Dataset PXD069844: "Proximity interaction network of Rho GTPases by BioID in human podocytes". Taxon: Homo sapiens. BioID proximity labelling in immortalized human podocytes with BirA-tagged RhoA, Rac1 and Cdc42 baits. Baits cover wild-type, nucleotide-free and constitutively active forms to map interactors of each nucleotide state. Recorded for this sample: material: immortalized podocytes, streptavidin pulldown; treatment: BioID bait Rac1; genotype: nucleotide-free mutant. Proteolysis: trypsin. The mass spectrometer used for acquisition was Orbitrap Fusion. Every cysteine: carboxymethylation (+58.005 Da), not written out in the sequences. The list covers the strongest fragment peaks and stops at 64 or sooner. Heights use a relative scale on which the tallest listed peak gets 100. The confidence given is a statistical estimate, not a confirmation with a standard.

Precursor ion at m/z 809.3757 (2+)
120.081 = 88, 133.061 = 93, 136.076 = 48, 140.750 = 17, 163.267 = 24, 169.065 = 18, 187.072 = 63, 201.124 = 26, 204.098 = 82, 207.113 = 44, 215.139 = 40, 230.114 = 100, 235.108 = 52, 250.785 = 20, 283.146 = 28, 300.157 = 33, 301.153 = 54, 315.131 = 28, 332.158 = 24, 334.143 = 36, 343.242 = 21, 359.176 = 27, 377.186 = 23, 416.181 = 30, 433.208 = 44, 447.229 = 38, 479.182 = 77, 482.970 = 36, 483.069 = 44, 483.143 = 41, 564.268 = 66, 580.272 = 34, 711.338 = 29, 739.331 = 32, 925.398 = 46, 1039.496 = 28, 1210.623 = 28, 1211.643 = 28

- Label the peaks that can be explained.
  y1 +N: 133.061
y2 +A: 204.098
y3 +Q: 332.158
y4 +T: 433.208
y5 +F: 580.272
b2 +YA: 235.108
b4 +ED: 479.182
b6 +IF: 739.331
b8 +GE: 925.398
y2-NH3: 187.072
y3-NH3: 315.131
y4-NH3: 416.181
a2: 207.113
a6: 711.338
TQ internal: 230.114
GEL internal: 300.157
TQA internal: 301.153
FGE internal: 334.143
FTQ internal: 377.186
imm F: 120.081
imm Y: 136.076

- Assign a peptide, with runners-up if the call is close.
  YAEDIFGELFTQAN
Assignment confidence: almost certain, 99%